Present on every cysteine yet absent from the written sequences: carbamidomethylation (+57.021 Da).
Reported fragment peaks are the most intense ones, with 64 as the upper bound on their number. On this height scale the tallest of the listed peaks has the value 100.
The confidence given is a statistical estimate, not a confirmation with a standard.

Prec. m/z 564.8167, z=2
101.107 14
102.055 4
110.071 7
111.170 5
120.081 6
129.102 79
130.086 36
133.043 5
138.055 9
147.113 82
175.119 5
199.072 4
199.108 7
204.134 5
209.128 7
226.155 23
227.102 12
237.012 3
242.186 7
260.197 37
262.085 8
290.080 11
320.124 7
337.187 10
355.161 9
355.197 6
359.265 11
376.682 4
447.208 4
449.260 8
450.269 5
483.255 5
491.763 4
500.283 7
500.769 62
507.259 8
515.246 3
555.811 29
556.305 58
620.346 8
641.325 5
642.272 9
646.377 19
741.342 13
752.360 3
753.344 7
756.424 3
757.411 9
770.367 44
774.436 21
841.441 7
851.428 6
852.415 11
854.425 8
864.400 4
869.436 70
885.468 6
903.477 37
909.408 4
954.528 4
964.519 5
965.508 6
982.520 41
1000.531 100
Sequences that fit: {"KPEQGTEVLK": "very strong"}
Modified residues: none
Calculated monoisotopic mass: 1127.6186 Da
Observed mass: 1127.619 Da
Labelled peaks:
101.107 14 a1
102.055 4 E immonium
110.071 7 unassigned
111.170 5 unassigned
120.081 6 unassigned
129.102 79 y1-H2O
130.086 36 y1-NH3
133.043 5 unassigned
138.055 9 unassigned
147.113 82 y1
175.119 5 unassigned
199.072 4 unassigned
199.108 7 int PE-CO
204.134 5 unassigned
209.128 7 b2-NH3
226.155 23 b2
227.102 12 int PE
237.012 3 unassigned
242.186 7 y2-H2O
260.197 37 y2
262.085 8 unassigned
290.080 11 unassigned
320.124 7 unassigned
337.187 10 b3-H2O
355.161 9 int PEQ
355.197 6 b3
359.265 11 y3
376.682 4 b7-H2O++
447.208 4 unassigned
449.260 8 unassigned
450.269 5 unassigned
483.255 5 b4
491.763 4 b9++
500.283 7 unassigned
500.769 62 y9++
507.259 8 unassigned
515.246 3 unassigned
555.811 29 p-H2O++
556.305 58 p-NH3++
620.346 8 unassigned
641.325 5 b6
642.272 9 int PEQGTE
646.377 19 y6
741.342 13 unassigned
752.360 3 b7-H2O
753.344 7 b7-NH3
756.424 3 y7-H2O
757.411 9 y7-NH3
770.367 44 b7
774.436 21 y7
841.441 7 a8
851.428 6 b8-H2O
852.415 11 b8-NH3
854.425 8 unassigned
864.400 4 unassigned
869.436 70 b8
885.468 6 y8-H2O
903.477 37 y8
909.408 4 unassigned
954.528 4 a9
964.519 5 unassigned
965.508 6 unassigned
982.520 41 b9
1000.531 100 y9

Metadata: The digest was prepared with trypsin. Tandem mass spectra were obtained on Orbitrap Exploris 480 by means of HCD fragmentation.